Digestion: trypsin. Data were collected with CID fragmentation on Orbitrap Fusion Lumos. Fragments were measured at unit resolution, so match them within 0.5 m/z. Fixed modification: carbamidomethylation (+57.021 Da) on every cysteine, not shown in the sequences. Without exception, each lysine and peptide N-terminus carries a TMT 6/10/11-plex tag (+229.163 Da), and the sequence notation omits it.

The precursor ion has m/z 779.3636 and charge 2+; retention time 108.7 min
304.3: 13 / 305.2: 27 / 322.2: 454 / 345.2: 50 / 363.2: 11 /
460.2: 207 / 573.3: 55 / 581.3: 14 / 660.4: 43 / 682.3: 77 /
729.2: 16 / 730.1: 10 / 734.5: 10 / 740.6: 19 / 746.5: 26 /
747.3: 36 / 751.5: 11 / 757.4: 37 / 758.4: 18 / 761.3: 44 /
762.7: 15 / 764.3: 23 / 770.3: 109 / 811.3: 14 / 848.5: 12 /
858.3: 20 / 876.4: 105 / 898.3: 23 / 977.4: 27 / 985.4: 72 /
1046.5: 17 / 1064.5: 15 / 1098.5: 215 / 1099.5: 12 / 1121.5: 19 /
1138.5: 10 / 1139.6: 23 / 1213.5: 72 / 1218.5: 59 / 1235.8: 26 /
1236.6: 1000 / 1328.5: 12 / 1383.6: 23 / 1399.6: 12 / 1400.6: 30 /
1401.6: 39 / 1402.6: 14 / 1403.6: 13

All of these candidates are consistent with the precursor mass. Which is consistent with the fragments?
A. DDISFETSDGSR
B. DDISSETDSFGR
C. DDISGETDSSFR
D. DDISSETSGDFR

D, namely DDISSETSGDFR.

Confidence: high
Peak assignments:
305.2	y2-NH3+
322.2	y2+
345.2	b1+
460.2	b2+
573.3	b3+
581.3	y5+
660.4	b4+
682.3	y6+
747.3	b5+
770.3	precursor-H2O++
876.4	b6+
898.3	y8+
977.4	b7+
985.4	y9+
1046.5	b8-H2O+
1064.5	b8+
1098.5	y10+
1099.5	y10+ M+1
1121.5	b9+
1213.5	y11+
1218.5	b10-H2O+
1236.6	b10+
1383.6	b11+